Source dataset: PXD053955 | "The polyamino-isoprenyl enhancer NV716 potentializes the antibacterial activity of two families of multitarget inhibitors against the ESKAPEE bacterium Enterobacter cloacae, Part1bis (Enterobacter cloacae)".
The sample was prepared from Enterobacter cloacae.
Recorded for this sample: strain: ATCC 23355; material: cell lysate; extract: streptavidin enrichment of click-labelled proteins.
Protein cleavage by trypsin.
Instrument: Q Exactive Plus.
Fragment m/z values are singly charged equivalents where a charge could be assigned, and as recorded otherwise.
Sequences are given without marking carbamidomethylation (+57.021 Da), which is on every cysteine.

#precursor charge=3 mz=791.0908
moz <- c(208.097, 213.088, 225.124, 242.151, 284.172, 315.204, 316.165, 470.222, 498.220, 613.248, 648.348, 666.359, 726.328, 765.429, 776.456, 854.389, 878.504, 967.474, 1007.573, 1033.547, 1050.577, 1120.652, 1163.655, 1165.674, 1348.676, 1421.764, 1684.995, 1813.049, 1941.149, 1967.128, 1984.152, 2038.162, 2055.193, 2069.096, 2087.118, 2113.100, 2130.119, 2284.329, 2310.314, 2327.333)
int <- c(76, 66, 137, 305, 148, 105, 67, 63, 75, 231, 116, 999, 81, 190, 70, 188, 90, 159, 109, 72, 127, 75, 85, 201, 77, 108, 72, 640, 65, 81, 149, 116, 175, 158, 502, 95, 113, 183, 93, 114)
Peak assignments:
int PD 213.088
b2-17 225.124
b2 242.151
y2 284.172
int PDEGV 498.220
int PDEGVD 613.248
y6-18 648.348
y6 666.359
y7 765.429
b8 854.389
b9 967.474
y9-17 1033.547
y9 1050.577
y10 1163.655
y19-17 2113.100
y19 2130.119
Candidate peptides: {"LQPDEGVDIQILNK[Carbamyl]VPGLDHK": "toss-up, 40%"}